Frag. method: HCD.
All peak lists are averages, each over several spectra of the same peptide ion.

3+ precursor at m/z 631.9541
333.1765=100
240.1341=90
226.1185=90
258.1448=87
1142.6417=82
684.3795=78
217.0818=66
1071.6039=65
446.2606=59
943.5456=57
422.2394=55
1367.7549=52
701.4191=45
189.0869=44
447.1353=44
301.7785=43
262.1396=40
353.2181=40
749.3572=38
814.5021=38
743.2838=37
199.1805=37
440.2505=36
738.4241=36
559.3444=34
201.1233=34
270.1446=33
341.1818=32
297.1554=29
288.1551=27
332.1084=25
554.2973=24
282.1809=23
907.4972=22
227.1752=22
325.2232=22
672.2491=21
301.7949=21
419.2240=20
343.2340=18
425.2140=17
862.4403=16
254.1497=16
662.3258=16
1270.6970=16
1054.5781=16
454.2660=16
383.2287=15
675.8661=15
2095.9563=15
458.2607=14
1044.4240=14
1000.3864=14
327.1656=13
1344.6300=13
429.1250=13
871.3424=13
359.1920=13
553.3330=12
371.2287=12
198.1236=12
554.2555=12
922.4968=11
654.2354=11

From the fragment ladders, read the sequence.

The precursor at m/z 631.9541, charge 3+, has a neutral mass of 1892.840 Da.

Series: y; read from: C-terminus; start: water plus a proton (19.018):
y2 262.1396: +243.1218 = possibly D + K, or R + S (order not shown)
y3 333.1765: +71.0369 = A
y4 446.2606: +113.0841 = L/I
y5 559.3444: +113.0838 = L/I
y7 701.4191: +142.0747 = a mass that would fit A + A
y8 814.5021: +113.0830 = L/I
y9 943.5456: +129.0435 = E
y10 1071.6039: +128.0583 = Q
y11 1142.6417: +71.0378 = A
y12 1270.6970: +128.0553 = Q
y13 1367.7549: +97.0579 = P
The gap from the last y ion to the whole peptide (MH+) is 526.09, which corresponds to a gap that this step does not resolve

That gives <gap 526.09>PQAQEL<gap 142.0747>LLA<gap 243.1218>; these steps do not settle the rest. Each L may be isoleucine.

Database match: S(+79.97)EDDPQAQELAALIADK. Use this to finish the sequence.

526.09 Da is S(+79.97)EDD, whose residues add up to 526.095.
142.0747 Da is AA, whose residues add up to 142.074.
243.1218 Da is DK, whose residues add up to 243.122.
Its calculated mass is 1892.840 Da, and the precursor gives 1892.840.

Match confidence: 0.99
Matched peaks: y2 262.14 | internal PQA 297.16 | y3 333.18 | internal PQAQ 425.21 | b4-H3PO4 429.13 | y4 446.26 | internal PQAQE 554.26 | y5 559.34 | b6-H3PO4 654.24 | y13-NH3²⁺ 675.87 | y13²⁺ 684.38 | y7 701.42 | y8 814.50 | y9 943.55 | y10-NH3 1054.58 | y10 1071.60 | y11 1142.64 | y12 1270.70 | y13 1367.75